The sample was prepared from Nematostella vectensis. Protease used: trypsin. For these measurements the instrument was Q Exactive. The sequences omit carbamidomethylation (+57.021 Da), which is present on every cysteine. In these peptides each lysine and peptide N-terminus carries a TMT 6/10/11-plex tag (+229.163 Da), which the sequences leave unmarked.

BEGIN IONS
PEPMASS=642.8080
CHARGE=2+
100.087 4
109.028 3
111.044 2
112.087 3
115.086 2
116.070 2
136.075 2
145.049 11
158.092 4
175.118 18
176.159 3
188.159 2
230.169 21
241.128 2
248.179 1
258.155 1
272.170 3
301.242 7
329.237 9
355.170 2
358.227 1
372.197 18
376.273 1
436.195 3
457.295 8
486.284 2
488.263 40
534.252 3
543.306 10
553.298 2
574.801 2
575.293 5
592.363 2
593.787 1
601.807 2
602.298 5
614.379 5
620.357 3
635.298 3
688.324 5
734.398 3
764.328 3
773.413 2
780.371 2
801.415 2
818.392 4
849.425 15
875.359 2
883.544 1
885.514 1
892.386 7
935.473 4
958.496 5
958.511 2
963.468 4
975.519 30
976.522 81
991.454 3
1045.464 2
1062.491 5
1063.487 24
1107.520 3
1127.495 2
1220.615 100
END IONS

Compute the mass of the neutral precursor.
1283.601 Da = 2 × (m/z − 1.00728).

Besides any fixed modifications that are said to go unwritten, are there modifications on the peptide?
Yes, it is modified: oxidation on M7.

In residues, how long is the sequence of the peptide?
The peptide has 8 residues.

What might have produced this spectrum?
#1 VQYNDNM(ox)R - 0.90

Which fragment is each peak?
[(230.169, "tag ion"), (372.197, "y3-CH4SO"), (175.118, "y1"), (849.425, "b5"), (329.237, "b1"), (457.295, "b2"), (301.242, "a1"), (892.386, "y7-CH4SO"), (158.092, "y1-NH3"), (963.468, "b6"), (935.473, "a6"), (734.398, "b4"), (112.087, "Imm-R-NH3"), (436.195, "y3"), (620.357, "b3"), (764.328, "y6-CH4SO"), (592.363, "a3"), (136.075, "Imm-Y"), (258.155, "y2-CH4SO")]

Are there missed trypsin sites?
Missed cleavages: none.

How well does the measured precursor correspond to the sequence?
The expected m/z is 642.8138, making the error -9.1 ppm.

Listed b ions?
b1, b2, b3, b4, b5 and b6.

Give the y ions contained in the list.
y1 and y3.